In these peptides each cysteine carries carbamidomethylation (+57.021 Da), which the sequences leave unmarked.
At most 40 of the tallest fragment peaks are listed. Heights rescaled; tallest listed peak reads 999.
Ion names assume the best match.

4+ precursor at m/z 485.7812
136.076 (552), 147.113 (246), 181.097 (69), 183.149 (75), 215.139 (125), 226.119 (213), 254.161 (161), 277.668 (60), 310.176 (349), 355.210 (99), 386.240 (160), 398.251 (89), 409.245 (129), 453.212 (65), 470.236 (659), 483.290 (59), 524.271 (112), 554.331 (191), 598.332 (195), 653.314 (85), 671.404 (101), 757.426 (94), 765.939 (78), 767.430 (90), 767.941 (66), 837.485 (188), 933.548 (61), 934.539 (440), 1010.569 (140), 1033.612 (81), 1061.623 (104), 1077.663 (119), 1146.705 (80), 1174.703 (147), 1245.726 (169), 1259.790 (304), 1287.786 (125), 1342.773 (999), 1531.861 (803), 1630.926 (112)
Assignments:
y1 +K	147.113
y2 +Y	310.176
y3 +V	409.245
y4 +D	524.271
y5 +Q[+0.9840]	653.314
y10	1245.726
y11 +P	1342.773
b2 +RP	254.161
b3 +T	355.210
b4 +D	470.236
b5 +K	598.332
b9	1077.663
b10 +P	1174.703
b11 +L	1287.786
b13 +Q[+0.9840]D	1531.861
b14 +V	1630.926
b4-NH3	453.212
b13-H2O++	757.426
a10	1146.705
a11	1259.790
immonium Y	136.076
Hits:
1. RPTDKPLRLPLQ[+0.9840]DVYK (0.75)
2. RPTDKPLRLPLQDVYK as its M+1 isotope (0.20)
The extra dalton could be deamidation or an isotope peak.

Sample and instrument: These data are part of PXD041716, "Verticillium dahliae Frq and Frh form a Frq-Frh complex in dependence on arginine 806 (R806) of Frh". The sample was taken from Verticillium dahliae JR2. Recorded for this sample: strain: JR2; material: mycelium; medium: simulated xylem medium; time: 2 days; extract: GFP pull-down eluate. Protein digestion was performed with trypsin. The instrument was Q Exactive HF. Processing: isotope clusters collapsed and converted to charge 1; other peaks left as measured.